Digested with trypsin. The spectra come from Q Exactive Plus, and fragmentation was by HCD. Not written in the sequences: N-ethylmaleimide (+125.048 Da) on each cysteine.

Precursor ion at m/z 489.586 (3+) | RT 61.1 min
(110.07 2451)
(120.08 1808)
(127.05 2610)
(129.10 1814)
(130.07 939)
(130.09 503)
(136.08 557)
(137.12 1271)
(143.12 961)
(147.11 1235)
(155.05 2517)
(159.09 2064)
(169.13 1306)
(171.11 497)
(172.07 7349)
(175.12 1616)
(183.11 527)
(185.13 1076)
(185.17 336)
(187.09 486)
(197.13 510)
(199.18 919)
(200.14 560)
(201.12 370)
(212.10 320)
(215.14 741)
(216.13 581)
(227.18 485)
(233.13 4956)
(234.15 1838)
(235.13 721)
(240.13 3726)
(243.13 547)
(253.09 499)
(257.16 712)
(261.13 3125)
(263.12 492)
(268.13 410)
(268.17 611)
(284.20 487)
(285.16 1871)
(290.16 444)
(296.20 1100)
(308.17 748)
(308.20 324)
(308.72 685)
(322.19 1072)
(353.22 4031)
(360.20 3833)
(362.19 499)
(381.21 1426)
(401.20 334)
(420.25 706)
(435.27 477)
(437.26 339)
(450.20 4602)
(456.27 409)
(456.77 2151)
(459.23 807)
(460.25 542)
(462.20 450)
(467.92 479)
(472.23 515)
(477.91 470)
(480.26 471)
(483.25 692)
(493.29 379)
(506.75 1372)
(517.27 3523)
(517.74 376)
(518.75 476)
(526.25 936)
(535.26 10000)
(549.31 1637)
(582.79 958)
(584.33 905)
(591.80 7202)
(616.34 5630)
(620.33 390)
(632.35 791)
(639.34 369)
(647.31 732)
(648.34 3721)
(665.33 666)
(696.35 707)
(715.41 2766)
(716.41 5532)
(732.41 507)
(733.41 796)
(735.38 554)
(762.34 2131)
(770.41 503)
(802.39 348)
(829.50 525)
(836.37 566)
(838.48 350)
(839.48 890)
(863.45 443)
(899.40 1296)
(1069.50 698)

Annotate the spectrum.
immonium H = 110.07; immonium F = 120.08; y1-H2O = 129.10; y1-NH3 = 130.09; internal-LG-CO = 143.12; y1 = 147.11; b2-NH3 = 155.05; internal-LG = 171.11; b2 = 172.07; internal-LL-CO = 199.18; y2-H2O = 216.13; internal-LL = 227.18; y2 = 234.15; internal-HD = 253.09; a3 = 257.16; b3-NH3 = 268.13; internal-LLG = 284.20; b3 = 285.16; internal-GLH = 308.17; y3 = 381.21; y7(2+) = 450.20; y8(2+) = 506.75; y9-H2O(2+) = 526.25; y9(2+) = 535.26; y10-H2O(2+) = 582.79; y10(2+) = 591.80; y11-H2O(2+) = 639.34; y5 = 647.31; y11(2+) = 648.34; y12-H2O(2+) = 696.35; y6 = 762.34; y7 = 899.40; y9 = 1069.50

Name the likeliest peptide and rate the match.
* GNLLGLHDEHFSK (99%)

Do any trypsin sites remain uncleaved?
Count: 0.

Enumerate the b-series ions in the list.
b2 and b3.